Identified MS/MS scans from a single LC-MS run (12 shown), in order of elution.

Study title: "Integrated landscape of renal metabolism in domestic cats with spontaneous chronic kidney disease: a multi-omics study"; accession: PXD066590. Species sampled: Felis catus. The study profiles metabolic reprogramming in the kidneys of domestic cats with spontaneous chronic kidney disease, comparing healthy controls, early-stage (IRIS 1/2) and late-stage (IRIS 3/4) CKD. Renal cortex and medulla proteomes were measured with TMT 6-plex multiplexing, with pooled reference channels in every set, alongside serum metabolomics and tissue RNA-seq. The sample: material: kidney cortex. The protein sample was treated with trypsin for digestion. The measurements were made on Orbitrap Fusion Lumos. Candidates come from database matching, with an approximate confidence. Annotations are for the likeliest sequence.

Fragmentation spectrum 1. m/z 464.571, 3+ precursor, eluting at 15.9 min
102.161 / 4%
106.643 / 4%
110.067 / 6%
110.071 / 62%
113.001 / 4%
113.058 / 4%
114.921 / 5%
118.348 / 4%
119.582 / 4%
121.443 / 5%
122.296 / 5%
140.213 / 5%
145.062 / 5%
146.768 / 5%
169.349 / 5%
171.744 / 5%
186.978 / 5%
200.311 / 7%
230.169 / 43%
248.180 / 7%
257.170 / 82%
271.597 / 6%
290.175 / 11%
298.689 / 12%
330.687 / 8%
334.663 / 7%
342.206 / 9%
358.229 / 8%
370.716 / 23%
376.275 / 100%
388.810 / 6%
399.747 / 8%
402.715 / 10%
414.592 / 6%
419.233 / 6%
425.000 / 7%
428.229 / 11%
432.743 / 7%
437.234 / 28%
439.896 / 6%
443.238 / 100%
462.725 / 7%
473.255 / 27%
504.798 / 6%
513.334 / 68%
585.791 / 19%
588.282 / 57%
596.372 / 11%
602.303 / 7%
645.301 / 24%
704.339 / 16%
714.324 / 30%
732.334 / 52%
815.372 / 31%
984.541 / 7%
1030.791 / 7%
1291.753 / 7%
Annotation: 110.071 (Imm-H), 145.062 (internal-GS), 230.169 (tag ion), 257.170 (y2++), 298.689 (y3-CH4SO++), 330.687 (y3++), 358.229 (b1), 370.716 (y5-CH4SO++), 376.275 (y1), 402.715 (y5++), 443.238 (precursor-CH4SO+++), 473.255 (b2), 513.334 (y2), 588.282 (b3), 596.372 (y3-CH4SO), 645.301 (b4), 704.339 (a5), 714.324 (b5-H2O), 732.334 (b5), 815.372 (b6-CH4SO)
Candidate sequences:
1. [TMT6plex]-QDDGSM[Oxidation]HK[TMT6plex]	high, 99%
Theoretical neutral mass: 1390.6917 Da | Intensity explained: 75% | Species: Felis catus

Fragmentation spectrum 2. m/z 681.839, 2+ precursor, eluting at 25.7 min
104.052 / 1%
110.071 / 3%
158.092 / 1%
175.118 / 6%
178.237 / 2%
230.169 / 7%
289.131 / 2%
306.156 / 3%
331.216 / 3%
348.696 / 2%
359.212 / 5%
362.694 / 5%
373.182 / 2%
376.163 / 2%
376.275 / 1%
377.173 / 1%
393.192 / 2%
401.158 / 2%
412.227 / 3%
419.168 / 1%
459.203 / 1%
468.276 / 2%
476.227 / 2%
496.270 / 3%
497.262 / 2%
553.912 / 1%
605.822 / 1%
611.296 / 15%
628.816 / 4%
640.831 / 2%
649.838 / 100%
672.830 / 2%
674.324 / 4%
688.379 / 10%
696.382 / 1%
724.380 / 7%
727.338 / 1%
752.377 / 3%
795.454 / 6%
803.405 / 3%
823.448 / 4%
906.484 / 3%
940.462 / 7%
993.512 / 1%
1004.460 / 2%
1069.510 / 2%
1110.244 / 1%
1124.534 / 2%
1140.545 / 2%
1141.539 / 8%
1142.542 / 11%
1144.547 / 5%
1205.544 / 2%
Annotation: 104.052 (Imm-M), 110.071 (Imm-H), 158.092 (y1-NH3), 175.118 (y1), 230.169 (tag ion), 289.131 (y2-NH3), 306.156 (y2), 331.216 (a1), 359.212 (b1), 362.694 (b4++), 376.163 (y3-NH3), 393.192 (y3), 412.227 (b5++), 468.276 (a2), 476.227 (y4-CH4SO), 496.270 (b2), 611.296 (b3), 649.838 (precursor-CH4SO++), 672.830 (precursor-H2O++), 688.379 (y6-CH4SO), 696.382 (a4), 724.380 (b4), 752.377 (y6), 795.454 (a5), 803.405 (y7-CH4SO), 823.448 (b5), 906.484 (b6-CH4SO), 940.462 (y8-CH4SO), 993.512 (b7-CH4SO), 1004.460 (y8)
Candidate sequences:
1. [TMT6plex]-EHDLVM[Oxidation]SMR	high, 99%
Theoretical neutral mass: 1361.6634 Da | Intensity explained: 78% | Species: Felis catus

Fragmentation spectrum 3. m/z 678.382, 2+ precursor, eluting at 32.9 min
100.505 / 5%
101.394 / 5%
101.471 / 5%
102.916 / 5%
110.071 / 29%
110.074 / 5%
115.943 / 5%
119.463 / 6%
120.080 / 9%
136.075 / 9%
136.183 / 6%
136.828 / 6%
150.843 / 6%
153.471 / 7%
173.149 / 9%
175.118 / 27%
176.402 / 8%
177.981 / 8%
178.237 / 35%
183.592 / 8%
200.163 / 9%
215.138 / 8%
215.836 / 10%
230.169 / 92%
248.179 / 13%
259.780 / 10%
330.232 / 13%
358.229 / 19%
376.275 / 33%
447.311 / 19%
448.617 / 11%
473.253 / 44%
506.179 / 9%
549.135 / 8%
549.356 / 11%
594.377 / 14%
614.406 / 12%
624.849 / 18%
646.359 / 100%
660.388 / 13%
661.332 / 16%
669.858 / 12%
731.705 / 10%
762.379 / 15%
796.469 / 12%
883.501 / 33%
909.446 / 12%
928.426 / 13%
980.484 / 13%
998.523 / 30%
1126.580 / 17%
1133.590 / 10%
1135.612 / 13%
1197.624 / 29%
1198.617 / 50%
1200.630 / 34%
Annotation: 120.080 (Imm-F), 230.169 (tag ion), 330.232 (a1), 358.229 (b1), 376.275 (y1), 447.311 (y2), 473.253 (b2), 594.377 (y3), 661.332 (b4), 762.379 (b5), 796.469 (y5), 883.501 (y6), 909.446 (b6), 980.484 (b7), 998.523 (y7)
Candidate sequences:
1. [TMT6plex]-QDSTTFAK[TMT6plex]	high, 99%
Theoretical neutral mass: 1354.7498 Da | Intensity explained: 38% | Species: Felis catus

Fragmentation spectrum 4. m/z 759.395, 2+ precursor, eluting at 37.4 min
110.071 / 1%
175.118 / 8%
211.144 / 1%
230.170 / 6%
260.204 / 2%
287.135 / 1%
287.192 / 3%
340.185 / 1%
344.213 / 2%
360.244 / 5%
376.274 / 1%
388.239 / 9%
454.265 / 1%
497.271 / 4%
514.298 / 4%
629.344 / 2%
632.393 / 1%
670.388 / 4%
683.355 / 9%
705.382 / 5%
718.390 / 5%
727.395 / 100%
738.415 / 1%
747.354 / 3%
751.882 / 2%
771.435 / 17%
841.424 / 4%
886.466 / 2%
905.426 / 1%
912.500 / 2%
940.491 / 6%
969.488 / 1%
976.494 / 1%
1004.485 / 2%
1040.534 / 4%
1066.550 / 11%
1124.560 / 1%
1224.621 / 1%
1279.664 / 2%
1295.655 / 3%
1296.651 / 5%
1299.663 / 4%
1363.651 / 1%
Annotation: 175.118 (y1), 230.170 (tag ion), 287.135 (y2-NH3), 287.192 (b1), 340.185 (internal-PLE), 360.244 (a2), 388.239 (b2), 497.271 (y4-NH3), 514.298 (y4), 670.388 (y6), 683.355 (b5-CH4SO), 727.395 (precursor-CH4SO++), 747.354 (b5), 771.435 (y7), 841.424 (b7-CH4SO), 886.466 (y8), 905.426 (b7), 940.491 (b8-CH4SO), 976.494 (a8), 1004.485 (b8), 1066.550 (y10-CH4SO), 1279.664 (b11-CH4SO)
Candidate sequences:
1. [TMT6plex]-GTPM[Oxidation]DTGVPLER	high, 99%
Theoretical neutral mass: 1516.7758 Da | Intensity explained: 81% | Species: Felis catus

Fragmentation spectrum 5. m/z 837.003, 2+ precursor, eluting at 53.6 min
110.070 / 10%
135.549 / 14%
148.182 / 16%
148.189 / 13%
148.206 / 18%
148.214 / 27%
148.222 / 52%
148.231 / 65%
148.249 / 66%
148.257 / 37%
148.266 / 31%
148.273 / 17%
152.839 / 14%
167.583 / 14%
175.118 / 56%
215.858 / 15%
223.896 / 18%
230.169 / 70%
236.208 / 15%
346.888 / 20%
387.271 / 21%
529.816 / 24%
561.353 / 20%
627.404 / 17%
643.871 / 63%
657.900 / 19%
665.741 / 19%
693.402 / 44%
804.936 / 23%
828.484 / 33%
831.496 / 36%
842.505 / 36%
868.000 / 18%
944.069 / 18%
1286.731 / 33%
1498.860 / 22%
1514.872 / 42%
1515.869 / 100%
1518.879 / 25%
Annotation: 175.118 (y1), 230.169 (tag ion), 387.271 (y3), 529.816 (b5++), 643.871 (b7++), 657.900 (y9++), 693.402 (b8++), 828.484 (precursor-NH3++), 831.496 (b3), 842.505 (y7), 1286.731 (b7)
Candidate sequences:
1. [TMT6plex]-EK[TMT6plex]DQVVEVLR	high, 98%
Theoretical neutral mass: 1671.9925 Da | Intensity explained: 36% | Species: Felis catus

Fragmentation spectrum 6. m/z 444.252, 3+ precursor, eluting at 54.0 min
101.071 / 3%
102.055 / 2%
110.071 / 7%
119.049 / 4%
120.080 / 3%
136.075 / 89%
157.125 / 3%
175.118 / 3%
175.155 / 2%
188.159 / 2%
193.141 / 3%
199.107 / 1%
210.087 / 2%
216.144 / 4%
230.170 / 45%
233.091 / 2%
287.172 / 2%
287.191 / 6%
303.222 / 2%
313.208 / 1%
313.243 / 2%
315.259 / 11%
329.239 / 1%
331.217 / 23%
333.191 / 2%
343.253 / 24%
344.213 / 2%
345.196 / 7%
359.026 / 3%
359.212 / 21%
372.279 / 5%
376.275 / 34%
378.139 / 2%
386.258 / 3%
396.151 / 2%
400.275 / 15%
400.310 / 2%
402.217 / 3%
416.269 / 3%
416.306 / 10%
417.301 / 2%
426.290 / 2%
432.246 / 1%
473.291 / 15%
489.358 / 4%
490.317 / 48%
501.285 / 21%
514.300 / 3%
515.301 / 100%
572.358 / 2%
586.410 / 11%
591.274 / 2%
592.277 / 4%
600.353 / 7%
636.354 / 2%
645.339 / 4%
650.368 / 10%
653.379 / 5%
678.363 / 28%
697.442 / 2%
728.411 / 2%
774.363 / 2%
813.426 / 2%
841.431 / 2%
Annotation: 136.075 (Imm-Y), 230.170 (tag ion), 287.191 (b1), 372.279 (a2), 376.275 (y1), 400.275 (b2), 473.291 (y2-NH3), 490.317 (y2), 515.301 (b3), 636.354 (y3-NH3), 650.368 (a4), 653.379 (y3), 678.363 (b4), 841.431 (b5)
Candidate sequences:
1. [TMT6plex]-GIDYYNK[TMT6plex]	high, 98%
Theoretical neutral mass: 1329.7334 Da | Intensity explained: 63% | Species: Felis catus

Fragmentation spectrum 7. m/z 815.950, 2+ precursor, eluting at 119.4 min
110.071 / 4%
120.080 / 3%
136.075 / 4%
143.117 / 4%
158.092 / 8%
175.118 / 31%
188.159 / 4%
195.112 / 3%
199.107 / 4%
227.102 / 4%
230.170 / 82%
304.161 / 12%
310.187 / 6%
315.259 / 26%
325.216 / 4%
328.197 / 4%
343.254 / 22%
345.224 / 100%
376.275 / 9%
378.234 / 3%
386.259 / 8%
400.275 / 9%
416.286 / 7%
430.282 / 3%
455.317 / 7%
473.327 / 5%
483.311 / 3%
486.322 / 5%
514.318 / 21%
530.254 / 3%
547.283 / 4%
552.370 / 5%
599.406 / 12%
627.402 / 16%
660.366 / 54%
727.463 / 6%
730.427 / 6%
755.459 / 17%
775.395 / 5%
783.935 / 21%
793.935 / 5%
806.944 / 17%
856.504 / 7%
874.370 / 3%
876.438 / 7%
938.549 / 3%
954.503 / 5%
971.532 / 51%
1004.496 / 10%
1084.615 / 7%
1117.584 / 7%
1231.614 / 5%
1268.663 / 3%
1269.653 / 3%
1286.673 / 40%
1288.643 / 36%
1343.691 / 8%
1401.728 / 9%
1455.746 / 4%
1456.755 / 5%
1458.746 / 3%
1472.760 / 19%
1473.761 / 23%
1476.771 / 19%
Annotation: 158.092 (y1-NH3), 175.118 (y1), 230.170 (tag ion), 315.259 (a1), 328.197 (y3-NH3), 343.254 (b1), 345.224 (y3), 400.275 (b2), 486.322 (a3), 514.318 (b3), 530.254 (y5-NH3), 547.283 (y5), 599.406 (a4), 627.402 (b4), 660.366 (y6), 727.463 (a5), 755.459 (b5), 775.395 (y7), 806.944 (precursor-H2O++), 856.504 (b6), 876.438 (y8), 954.503 (b7-NH3), 971.532 (b7), 1004.496 (y9), 1084.615 (b8), 1117.584 (y10), 1231.614 (y11), 1268.663 (b10-H2O), 1269.653 (b10-NH3), 1286.673 (b10), 1288.643 (y12), 1343.691 (b11)
Candidate sequences:
1. [TMT6plex]-IGNLQTDLSDGLR	high, 99%
Theoretical neutral mass: 1629.8889 Da | Intensity explained: 74% | Species: Felis catus

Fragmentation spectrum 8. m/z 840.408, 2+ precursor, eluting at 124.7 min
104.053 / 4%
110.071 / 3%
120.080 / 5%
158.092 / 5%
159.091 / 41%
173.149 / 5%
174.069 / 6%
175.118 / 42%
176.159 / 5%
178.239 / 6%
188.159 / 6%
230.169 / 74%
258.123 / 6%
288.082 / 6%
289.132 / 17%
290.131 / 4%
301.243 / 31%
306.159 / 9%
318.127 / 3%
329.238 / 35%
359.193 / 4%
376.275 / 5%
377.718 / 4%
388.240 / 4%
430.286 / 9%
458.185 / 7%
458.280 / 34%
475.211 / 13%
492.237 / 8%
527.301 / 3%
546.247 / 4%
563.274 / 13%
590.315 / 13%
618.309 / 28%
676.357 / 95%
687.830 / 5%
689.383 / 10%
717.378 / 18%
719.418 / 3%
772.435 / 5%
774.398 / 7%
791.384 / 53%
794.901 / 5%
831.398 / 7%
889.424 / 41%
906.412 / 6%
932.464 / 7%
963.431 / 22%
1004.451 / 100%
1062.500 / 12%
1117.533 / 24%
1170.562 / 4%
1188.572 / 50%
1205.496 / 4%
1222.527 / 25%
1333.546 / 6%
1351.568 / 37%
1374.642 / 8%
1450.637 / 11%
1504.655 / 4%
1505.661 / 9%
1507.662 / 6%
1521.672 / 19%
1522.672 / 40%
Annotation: 104.053 (Imm-M), 158.092 (y1-NH3), 159.091 (Imm-W), 175.118 (y1), 230.169 (tag ion), 258.123 (internal-AW), 288.082 (internal-GDD), 289.132 (y2-NH3), 290.131 (internal-WM-CO), 301.243 (a1), 306.159 (y2), 318.127 (internal-WM), 329.238 (b1), 430.286 (a2), 458.280 (b2), 475.211 (y3-NH3), 492.237 (y3), 546.247 (y4-NH3), 563.274 (y4), 590.315 (a3), 618.309 (b3), 676.357 (y5), 689.383 (a4), 717.378 (b4), 774.398 (b5), 791.384 (y6), 831.398 (precursor-H2O++), 889.424 (b6), 906.412 (y7), 963.431 (y8), 1004.451 (b7), 1062.500 (y9), 1117.533 (b8), 1170.562 (b9-H2O), 1188.572 (b9), 1205.496 (y10-NH3), 1222.527 (y10), 1351.568 (y11), 1374.642 (b10)
Candidate sequences:
1. [TMT6plex]-VEC[Carbamidomethyl]VGDDIAWMR	high, 99%
Theoretical neutral mass: 1678.8010 Da | Intensity explained: 83% | Species: Felis catus

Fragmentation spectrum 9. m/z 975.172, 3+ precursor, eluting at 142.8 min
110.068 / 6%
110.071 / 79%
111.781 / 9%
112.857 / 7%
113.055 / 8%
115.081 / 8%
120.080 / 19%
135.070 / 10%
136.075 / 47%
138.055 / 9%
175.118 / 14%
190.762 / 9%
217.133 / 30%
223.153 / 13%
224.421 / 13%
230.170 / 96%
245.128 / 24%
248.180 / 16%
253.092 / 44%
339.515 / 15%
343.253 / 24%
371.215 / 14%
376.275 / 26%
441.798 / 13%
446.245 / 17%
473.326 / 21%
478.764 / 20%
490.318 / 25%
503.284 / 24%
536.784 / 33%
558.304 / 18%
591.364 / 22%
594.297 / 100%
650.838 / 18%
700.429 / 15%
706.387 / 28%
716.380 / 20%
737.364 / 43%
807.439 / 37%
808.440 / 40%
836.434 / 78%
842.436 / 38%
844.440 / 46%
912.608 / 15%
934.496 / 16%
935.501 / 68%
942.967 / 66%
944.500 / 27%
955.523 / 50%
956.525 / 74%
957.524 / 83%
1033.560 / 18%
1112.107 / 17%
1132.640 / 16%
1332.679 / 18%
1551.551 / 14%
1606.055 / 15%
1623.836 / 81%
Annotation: 110.071 (Imm-H), 120.080 (Imm-F), 136.075 (Imm-Y), 175.118 (y1), 230.170 (tag ion), 245.128 (y4-NH3++), 253.092 (internal-HD), 446.245 (b2), 536.784 (b8++), 558.304 (y10-NH3++), 594.297 (b9++), 650.838 (b10++), 706.387 (y6), 737.364 (b5), 808.440 (a6), 836.434 (b6), 934.496 (y8), 935.501 (b7), 1033.560 (y9), 1132.640 (y10), 1623.836 (y15)
Candidate sequences:
1. [TMT6plex]-TDGSFVVHDIPSGSYVVEVISPAYR	high, 99%
Theoretical neutral mass: 2922.4966 Da | Intensity explained: 51% | Species: Felis catus

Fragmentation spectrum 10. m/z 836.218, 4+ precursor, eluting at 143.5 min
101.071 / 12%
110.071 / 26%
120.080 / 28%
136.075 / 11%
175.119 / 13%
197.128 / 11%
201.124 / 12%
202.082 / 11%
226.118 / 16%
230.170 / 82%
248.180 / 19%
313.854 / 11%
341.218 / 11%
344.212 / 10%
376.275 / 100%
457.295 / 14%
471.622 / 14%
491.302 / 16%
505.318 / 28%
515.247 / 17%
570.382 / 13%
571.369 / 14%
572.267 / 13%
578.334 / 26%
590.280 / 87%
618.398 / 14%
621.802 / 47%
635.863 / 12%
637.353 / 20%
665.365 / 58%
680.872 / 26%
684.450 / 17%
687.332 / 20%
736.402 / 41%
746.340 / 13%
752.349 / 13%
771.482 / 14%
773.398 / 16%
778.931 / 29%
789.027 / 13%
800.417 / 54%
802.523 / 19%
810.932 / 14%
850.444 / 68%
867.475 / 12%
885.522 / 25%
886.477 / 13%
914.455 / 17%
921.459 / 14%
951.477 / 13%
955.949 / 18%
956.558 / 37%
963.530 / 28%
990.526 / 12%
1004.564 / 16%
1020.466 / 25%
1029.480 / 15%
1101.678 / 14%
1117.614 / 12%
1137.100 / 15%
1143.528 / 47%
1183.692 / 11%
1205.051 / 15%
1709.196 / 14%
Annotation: 101.071 (Imm-Q), 202.082 (internal-SGG), 230.170 (tag ion), 376.275 (y1), 571.369 (b3), 637.353 (y10++), 680.872 (y11++), 684.450 (b4), 771.482 (b5), 778.931 (y13-CH4SO++), 810.932 (y13++), 867.475 (y14++), 885.522 (b7), 956.558 (b8), 1117.614 (y8), 1137.100 (y19++), 1183.692 (b10)
Candidate sequences:
1. [TMT6plex]-EVILSGGAINSPQLLM[Oxidation]LSGVGNADDLRK[TMT6plex]	fairly high, 90%
Theoretical neutral mass: 3340.8430 Da | Intensity explained: 30% | Species: Felis catus
Probably co-isolated: [TMT6plex]-NMDPLNDNVTSLLNASSDK[TMT6plex]/3 at m/z 836.10, with 491.302 (y2), 578.334 (y3), 590.280 (b3), 665.365 (y4), 687.332 (b4), 736.402 (y5), 800.417 (b5), 850.444 (y6), 914.455 (b6), 963.530 (y7), 1029.480 (b7), 1143.528 (b8)

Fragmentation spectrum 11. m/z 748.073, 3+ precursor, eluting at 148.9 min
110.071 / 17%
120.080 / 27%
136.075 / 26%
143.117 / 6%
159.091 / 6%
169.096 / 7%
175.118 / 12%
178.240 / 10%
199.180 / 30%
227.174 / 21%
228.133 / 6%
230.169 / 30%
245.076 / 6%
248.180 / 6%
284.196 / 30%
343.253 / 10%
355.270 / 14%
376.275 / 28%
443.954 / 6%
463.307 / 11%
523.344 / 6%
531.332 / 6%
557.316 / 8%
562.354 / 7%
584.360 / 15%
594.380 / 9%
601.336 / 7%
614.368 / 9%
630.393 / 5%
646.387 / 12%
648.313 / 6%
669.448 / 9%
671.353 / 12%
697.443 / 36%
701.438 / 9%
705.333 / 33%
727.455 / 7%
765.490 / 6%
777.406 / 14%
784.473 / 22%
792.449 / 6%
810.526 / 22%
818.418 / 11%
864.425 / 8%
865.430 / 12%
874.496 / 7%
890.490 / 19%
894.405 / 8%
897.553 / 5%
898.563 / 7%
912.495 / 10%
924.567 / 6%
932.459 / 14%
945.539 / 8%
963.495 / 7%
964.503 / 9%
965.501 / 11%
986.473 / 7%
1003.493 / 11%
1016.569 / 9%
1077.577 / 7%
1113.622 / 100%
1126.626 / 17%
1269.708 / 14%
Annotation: 175.118 (y1), 230.169 (tag ion), 343.253 (b1), 584.360 (b4), 648.313 (y5), 669.448 (a5), 697.443 (b5), 705.333 (y6), 810.526 (b6), 818.418 (y7), 924.567 (b7), 932.459 (y8), 986.473 (y9-NH3), 1003.493 (y9), 1126.626 (b9)
Candidate sequences:
1. [TMT6plex]-IGPSILNSDLANLGAEC[Carbamidomethyl]LR	high, 99%
Theoretical neutral mass: 2241.1990 Da | Intensity explained: 27% | Species: Felis catus

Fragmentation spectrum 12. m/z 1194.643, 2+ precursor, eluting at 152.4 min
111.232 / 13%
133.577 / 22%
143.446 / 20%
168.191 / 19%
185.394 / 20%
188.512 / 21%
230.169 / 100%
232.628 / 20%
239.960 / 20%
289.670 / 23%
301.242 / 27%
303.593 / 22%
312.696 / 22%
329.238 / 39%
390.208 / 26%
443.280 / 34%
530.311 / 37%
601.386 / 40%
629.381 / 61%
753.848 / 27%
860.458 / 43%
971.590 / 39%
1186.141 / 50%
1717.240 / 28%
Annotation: 230.169 (tag ion), 301.242 (a1), 329.238 (b1), 390.208 (y3), 443.280 (b2), 530.311 (b3), 601.386 (a4), 629.381 (b4), 860.458 (b7), 971.590 (y8)
Candidate sequences:
1. [TMT6plex]-VNSVSSGLAEEDLEILLQSR	fairly high, 90%
Theoretical neutral mass: 2387.2747 Da | Intensity explained: 58% | Species: Felis catus